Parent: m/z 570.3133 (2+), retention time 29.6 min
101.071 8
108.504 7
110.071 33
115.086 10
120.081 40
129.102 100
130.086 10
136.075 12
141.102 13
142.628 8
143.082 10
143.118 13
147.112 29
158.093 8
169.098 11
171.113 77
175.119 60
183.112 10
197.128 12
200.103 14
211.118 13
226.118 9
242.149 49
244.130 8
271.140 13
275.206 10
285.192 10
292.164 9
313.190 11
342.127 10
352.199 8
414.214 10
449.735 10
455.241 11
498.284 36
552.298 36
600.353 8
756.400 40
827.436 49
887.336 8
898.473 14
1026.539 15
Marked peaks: int AA-28 = 115.086; imm(F) = 120.081; y1-18 = 129.102; y1-17 = 130.086; imm(Y) = 136.075; int AA = 143.082; a2 = 143.118; y1 = 147.112; b2 = 171.113; int GAA = 200.103; b3 = 242.149; int GAAA = 271.140; y2 = 275.206; a4 = 285.192; int YK = 292.164; b4 = 313.190; y8^2+ = 449.735; y6 = 756.400; y7 = 827.436; y8 = 898.473; y10 = 1026.539
Call: LGAAAGFNYKK, probability 99%
PTMs: none | Mass error: -1.3 ppm | Share of listed intensity explained: 62% | Bond coverage: 7 of 10 | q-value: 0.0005 | Source protein: Quinone oxidoreductase PIG3 (TP53I3, Q53FA7) | Species: Homo sapiens

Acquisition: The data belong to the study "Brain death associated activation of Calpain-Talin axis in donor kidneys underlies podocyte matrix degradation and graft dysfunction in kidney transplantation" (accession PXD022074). Origin (species): Homo sapiens. Sample conditions: run type: fraction series; material: kidney cortex biopsy, pooled; fraction: gel slice 16. The enzyme used for digestion was trypsin. The data come from Q Exactive HF.